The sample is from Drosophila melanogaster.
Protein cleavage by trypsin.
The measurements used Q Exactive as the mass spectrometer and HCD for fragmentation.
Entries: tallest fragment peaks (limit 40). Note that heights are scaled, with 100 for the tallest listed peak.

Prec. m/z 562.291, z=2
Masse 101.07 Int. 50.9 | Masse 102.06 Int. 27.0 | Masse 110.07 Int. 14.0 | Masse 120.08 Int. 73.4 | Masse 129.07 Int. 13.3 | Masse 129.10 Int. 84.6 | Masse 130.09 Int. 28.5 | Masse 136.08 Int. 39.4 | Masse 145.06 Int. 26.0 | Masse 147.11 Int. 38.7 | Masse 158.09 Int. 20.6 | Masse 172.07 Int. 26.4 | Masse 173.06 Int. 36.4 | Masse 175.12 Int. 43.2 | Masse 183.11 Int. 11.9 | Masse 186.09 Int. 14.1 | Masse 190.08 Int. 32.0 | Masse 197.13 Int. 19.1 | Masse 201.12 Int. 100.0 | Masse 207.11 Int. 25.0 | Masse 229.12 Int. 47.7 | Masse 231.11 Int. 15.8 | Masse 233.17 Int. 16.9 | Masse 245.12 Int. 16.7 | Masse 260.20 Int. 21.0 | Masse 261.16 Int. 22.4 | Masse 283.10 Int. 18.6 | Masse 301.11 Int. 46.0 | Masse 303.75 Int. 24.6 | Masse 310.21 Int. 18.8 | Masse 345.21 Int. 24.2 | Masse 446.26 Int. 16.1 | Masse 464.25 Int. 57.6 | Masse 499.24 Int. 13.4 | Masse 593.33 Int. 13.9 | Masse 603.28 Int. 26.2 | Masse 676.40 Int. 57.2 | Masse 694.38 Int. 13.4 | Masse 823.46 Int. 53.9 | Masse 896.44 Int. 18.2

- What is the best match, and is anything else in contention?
  #1 DGQFLVTTSR | high

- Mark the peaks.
  m/z 120.08: F immonium
m/z 464.25: y4
m/z 676.40: y6
m/z 823.46: y7
m/z 101.07: Q immonium
m/z 301.11: b3
m/z 175.12: y1
m/z 173.06: b2
m/z 145.06: a2
m/z 158.09: y1-NH3
m/z 283.10: b3-H2O
m/z 245.12: y2-NH3

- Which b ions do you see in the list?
  b2 and b3.